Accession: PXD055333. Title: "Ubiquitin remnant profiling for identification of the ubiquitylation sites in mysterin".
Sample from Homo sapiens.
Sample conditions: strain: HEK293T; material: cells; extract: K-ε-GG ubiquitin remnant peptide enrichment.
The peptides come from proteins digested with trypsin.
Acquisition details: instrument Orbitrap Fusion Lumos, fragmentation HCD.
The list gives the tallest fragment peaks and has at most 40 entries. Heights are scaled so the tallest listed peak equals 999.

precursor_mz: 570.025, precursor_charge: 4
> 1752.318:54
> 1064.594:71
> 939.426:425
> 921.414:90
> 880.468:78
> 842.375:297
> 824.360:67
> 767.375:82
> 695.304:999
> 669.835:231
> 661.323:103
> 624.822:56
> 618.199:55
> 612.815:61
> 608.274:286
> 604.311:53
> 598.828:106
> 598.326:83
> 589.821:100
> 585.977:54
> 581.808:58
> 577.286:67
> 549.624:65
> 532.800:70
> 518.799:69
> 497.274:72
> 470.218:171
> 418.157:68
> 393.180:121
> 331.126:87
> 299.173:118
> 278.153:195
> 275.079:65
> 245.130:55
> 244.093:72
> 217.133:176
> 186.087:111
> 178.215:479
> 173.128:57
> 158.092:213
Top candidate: NALIHK[+114.0429]SSVNC[+57.0215]PFSSQDMK [firm]
Bonds covered: 10 of 18 | From protein: ATP-dependent RNA helicase A (DHX9, Q08211) | Precursor neutral mass: 2276.071 Da | Order not fixed by the main ion series: N1-A2, I4-V9, S15-Q16, M18-K19
Annotation:
  695.304 y6
  939.426 y8
  842.375 y7
  608.274 y5
  669.835 b11²⁺
  158.092 a2
  278.153 y2
  217.133 internal PF-CO
  470.218 y8²⁺
  393.180 y3
  299.173 b3
  186.087 b2
  661.323 b11-NH3²⁺
  589.821 b10²⁺
  921.414 y8-H2O
  331.126 internal SQD
  244.093 internal QD
  1064.594 b9
  532.800 b9²⁺
  418.157 internal SSQD
  824.360 y7-H2O
  245.130 internal PF